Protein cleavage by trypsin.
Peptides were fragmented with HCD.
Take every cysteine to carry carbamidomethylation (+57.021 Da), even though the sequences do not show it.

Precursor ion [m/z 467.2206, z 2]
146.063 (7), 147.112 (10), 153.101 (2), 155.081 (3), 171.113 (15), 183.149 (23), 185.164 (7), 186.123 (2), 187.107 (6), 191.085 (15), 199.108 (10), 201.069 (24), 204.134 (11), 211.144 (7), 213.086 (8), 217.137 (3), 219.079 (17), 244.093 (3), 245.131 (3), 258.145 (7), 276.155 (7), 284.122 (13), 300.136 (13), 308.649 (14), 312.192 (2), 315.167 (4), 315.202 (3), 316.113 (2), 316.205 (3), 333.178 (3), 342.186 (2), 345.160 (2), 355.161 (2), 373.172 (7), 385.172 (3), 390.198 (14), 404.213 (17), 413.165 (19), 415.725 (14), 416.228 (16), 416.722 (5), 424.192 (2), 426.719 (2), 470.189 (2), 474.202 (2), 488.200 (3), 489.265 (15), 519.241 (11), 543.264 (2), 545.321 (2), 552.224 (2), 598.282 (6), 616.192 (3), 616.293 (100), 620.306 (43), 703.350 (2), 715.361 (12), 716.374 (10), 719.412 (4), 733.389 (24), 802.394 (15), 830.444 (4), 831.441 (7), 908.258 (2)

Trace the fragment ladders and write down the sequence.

A precursor at m/z 467.2206 with charge 2+ means a neutral mass of 932.427 Da.

From a start of water plus a proton (19.018), the y ions read from the C-terminal end:
y1 147.112: +128.094 = K
y2 204.134: +57.022 = G
y3 333.178: +129.044 = E
y4 404.213: +71.035 = A
y5 519.241: +115.028 = D
y6 616.293: +97.052 = P
y7 715.361: +99.068 = V
y8 802.394: +87.033 = S
From the last y ion to the whole peptide (MH+): 131.04 = M

The spectrum is assigned to MSVPDAEGK, calculated mass 932.427 Da.

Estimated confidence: almost certain, 99%
Annotated peaks:
616.293,y6
201.069,b2-H2O
413.165,internal-PDAE
219.079,b2
404.213,y4
191.085,a2
802.394,y8
308.649,y6^2+
300.136,b3-H2O
284.122,internal-PDA
715.361,y7
204.134,y2
519.241,y5
147.112,y1
213.086,internal-PD
598.282,y6-H2O
187.107,y2-NH3
315.167,y3-H2O
333.178,y3
470.189,internal-PDAEG
316.113,internal-DAE
186.123,y2-H2O